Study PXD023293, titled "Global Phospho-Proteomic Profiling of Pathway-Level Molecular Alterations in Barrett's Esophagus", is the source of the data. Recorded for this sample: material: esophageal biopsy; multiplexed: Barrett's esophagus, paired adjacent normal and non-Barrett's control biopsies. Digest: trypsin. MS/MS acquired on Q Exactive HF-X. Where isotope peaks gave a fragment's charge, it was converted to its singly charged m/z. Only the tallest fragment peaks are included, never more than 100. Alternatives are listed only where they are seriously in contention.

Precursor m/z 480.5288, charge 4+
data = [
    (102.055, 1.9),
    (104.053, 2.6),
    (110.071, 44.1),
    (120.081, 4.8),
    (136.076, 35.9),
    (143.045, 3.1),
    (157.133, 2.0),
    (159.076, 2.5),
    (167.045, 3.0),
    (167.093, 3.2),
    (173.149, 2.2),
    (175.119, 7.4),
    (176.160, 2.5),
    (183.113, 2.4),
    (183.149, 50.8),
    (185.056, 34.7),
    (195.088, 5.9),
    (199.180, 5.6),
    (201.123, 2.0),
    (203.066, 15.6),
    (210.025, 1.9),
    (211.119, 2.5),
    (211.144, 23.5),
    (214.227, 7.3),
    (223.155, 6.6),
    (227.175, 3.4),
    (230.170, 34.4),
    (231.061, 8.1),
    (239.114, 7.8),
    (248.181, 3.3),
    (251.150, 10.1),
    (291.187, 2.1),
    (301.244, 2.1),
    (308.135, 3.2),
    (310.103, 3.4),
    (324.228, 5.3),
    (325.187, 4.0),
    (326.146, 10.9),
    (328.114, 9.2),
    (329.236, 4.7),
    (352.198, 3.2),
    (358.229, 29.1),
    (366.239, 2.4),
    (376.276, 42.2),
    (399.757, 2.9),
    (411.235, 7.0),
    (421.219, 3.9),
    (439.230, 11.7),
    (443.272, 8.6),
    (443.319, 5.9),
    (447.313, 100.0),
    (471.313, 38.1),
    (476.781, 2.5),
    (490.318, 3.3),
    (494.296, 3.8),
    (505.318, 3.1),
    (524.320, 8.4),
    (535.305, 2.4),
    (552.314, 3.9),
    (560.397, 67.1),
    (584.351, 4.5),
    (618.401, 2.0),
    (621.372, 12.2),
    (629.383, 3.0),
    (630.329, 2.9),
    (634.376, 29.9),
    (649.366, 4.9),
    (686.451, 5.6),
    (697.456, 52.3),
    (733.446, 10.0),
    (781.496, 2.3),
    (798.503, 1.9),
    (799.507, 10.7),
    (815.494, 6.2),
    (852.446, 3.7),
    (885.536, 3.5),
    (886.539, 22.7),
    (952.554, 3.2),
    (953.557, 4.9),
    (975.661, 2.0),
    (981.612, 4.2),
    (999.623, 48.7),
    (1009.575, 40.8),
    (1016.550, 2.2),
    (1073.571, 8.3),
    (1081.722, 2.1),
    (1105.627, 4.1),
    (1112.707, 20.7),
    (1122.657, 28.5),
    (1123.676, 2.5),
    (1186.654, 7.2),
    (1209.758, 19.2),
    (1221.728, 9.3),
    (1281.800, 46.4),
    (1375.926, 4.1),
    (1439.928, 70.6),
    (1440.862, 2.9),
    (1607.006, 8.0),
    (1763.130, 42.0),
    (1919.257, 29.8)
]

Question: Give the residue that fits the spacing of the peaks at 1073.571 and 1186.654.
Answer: The spacing comes out at 113.083. That corresponds to leucine or isoleucine (L/I), residue mass 113.084.

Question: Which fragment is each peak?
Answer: y1 +R 175.119 | y6 1016.550 | y7 +G 1073.571 | y8 +L 1186.654 | b1 +(tmt)-Q 358.229 | b2 +L 471.313 | b3 +Y 634.376 | b4 +V 733.446 | y4-CH4SO 686.451 | y5-CH4SO 815.494 | y6-CH4SO 952.554 | y7-CH4SO 1009.575 | y8-CH4SO 1122.657 | y9-CH4SO 1221.728 | b6-H2O 885.536 | a2 443.319 | imm. E 102.055 | imm. M 104.053 | imm. H 110.071 | imm. Y 136.076 | whole tag 230.170

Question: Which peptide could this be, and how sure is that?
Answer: (tmt)-QLYVLGHEAM(ox)K(tmt)R [99%]

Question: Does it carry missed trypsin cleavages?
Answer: The chain stayed uncut after K11, which makes 1.

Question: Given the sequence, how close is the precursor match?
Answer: Using the theoretical m/z of 480.5289, one obtains an error of -0.2 ppm.

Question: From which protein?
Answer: Ubiquitin-like modifier-activating enzyme 1 (UBA1, P22314), residues 58 to 69.